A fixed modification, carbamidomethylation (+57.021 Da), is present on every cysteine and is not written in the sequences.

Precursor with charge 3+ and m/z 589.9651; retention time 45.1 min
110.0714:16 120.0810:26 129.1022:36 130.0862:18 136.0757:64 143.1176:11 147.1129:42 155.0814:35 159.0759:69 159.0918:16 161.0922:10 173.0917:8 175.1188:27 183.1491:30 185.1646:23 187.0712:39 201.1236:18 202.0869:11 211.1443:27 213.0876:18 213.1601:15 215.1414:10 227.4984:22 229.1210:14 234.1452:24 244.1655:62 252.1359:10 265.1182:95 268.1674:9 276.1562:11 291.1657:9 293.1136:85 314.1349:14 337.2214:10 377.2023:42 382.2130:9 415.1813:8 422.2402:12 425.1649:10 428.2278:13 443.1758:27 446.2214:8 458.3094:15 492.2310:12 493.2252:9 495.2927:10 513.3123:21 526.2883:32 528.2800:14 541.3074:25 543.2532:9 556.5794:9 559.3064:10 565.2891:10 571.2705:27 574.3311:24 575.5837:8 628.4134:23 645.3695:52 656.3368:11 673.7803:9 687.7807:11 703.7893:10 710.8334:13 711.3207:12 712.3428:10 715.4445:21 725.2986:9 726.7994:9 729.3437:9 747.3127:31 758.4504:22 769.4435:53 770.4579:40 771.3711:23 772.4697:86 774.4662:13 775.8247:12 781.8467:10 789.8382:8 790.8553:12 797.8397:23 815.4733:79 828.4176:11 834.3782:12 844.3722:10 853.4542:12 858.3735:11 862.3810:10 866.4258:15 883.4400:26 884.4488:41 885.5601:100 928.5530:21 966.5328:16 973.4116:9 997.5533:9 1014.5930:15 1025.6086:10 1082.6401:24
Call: GIWHAFTALDLDHSGK - 90%
Modified residues: none
Precursor mass error: -0.3 ppm
Bonds covered: 9 of 15
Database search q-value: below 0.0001
Order taken from the database: G1-A5, T7-A8, S14-G15
What each peak is:
immonium H: 110.0714
immonium F: 120.0810
y1-H2O: 129.1022
y1-NH3: 130.0862
a2: 143.1176
y1: 147.1129
immonium W: 159.0918
y3: 291.1657
y4: 428.2278
y5: 543.2532
b5: 565.2891
y6: 656.3368
b6: 712.3428
y7: 771.3711
b8-H2O: 866.4258
b8: 884.4488

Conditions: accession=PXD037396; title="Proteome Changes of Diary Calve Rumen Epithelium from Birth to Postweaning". Taxonomy: Bos taurus. Recorded for this sample: strain: Holstein; material: rumen epithelium. The protease here was trypsin. Peptides were fragmented with HCD and the spectra were recorded on Q Exactive HF.